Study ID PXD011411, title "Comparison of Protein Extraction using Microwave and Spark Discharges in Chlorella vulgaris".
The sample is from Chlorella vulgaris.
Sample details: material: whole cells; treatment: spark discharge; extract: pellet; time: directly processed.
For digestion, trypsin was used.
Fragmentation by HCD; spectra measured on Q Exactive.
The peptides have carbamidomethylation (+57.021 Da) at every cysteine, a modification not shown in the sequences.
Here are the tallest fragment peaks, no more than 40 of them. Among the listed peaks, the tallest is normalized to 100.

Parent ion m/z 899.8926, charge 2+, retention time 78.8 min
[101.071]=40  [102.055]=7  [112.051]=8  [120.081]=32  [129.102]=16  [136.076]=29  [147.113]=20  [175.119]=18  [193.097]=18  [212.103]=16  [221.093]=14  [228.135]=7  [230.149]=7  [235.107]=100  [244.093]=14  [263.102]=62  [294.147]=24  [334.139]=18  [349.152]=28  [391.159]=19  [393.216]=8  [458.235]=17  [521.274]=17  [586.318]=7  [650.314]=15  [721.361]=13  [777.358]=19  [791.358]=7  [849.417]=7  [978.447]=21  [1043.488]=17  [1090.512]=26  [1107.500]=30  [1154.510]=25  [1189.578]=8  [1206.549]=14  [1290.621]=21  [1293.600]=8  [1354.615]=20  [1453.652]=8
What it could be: {"DFAGDSVEEQAEQVM[+15.9949]K": "99%"}
Mods: oxidation on M15 | Share of listed intensity explained: 63% | Bonds covered: 14 of 15 | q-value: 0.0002 | Organism: Chlorella vulgaris | Observed mass: 1797.771 Da | Stretches of unproven order: D1-F2
Fragment matches:
  101.071 imm. Q
  102.055 imm. E
  120.081 imm. F
  129.102 y1-H2O
  147.113 y1
  228.135 int QV
  230.149 y2-CH4SO
  235.107 a2
  244.093 int AGD
  263.102 b2
  294.147 y2
  334.139 b3
  391.159 b4
  393.216 y3
  521.274 y4
  586.318 y5-CH4SO
  650.314 y5
  721.361 y6
  849.417 y7
  978.447 y8
  1107.500 y9
  1206.549 y10
  1293.600 y11